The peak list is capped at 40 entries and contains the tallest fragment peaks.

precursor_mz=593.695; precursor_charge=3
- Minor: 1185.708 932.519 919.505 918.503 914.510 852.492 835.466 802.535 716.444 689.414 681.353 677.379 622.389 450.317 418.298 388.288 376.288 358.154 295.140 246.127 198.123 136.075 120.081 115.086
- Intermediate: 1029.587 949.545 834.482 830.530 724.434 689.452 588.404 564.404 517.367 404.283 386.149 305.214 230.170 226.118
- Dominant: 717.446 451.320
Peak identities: {"y1": 451.320, "y2": 564.404, "y3": 724.434, "y4": 852.492, "y5": 949.545, "b1": 404.283, "b2": 517.367, "b3": 588.404, "b4": 717.446, "b5": 830.530, "y4-H2O": 834.482, "y4-NH3": 835.466, "y5-NH3": 932.519, "a1": 376.288, "a4": 689.452, "a5": 802.535, "int. PQ-CO": 198.123, "int. PQ": 226.118, "int. PQC(+57.02)": 386.149, "intact tag": 305.214}
Plausible peptides:
1. (+304.21)-VLAELPQC(+57.02)LK(+304.21), 99%
Chemical formula: C68[13C]14H141N15[15N]4O21S | Explained intensity: 80% | Bond coverage: 9 of 9

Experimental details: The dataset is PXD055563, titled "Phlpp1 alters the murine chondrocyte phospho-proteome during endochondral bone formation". Derived from Mus musculus. Conditions of this sample: material: chondrocytes; extract: total protein (unenriched); fraction: 02. The peptides result from digestion with trypsin. MS/MS acquired on Orbitrap Fusion Lumos.